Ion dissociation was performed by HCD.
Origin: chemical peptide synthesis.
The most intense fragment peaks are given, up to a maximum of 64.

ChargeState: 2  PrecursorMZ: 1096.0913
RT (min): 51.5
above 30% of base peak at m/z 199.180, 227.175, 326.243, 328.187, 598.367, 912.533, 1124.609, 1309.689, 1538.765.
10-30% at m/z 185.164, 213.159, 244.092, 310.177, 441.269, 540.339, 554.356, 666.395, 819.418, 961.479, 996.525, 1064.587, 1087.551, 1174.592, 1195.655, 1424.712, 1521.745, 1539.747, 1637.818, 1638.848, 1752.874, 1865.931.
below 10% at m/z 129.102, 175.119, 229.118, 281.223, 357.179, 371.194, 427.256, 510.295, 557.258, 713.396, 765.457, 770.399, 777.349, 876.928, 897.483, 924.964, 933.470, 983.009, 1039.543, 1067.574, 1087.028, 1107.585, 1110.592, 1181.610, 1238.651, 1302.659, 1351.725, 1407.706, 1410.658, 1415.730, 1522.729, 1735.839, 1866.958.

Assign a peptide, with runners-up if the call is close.
ILVLDVNDNAPDFVRSLYK
Certainty: secure, 99%

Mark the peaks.
227.18	b(2)
1124.61	y(9)
326.24	b(3)
199.18	a(2)
1538.77	y(13)
912.53	y(7)
1309.69	y(11)
328.19	int(VLD)
1752.87	y(15)
1195.66	y(10)
441.27	int(LVLD)
554.36	b(5)
310.18	y(2)
1424.71	y(12)
1637.82	y(14)
213.16	int(LV)
666.40	y(5)
1521.75	y(13)-NH3
185.16	int(LV-CO)
996.53	b(9)
819.42	y(14)++
1865.93	y(16)
1067.57	b(10)
876.93	y(15)++
933.47	y(16)++
924.96	y(16)-NH3++
983.01	y(17)++
129.10	y(1)-H2O
1407.71	y(12)-NH3
1107.59	y(9)-NH3
1735.84	y(15)-NH3
765.46	y(6)
1039.54	y(18)++
427.26	int(VLDV)
229.12	int(LD)
510.30	y(4)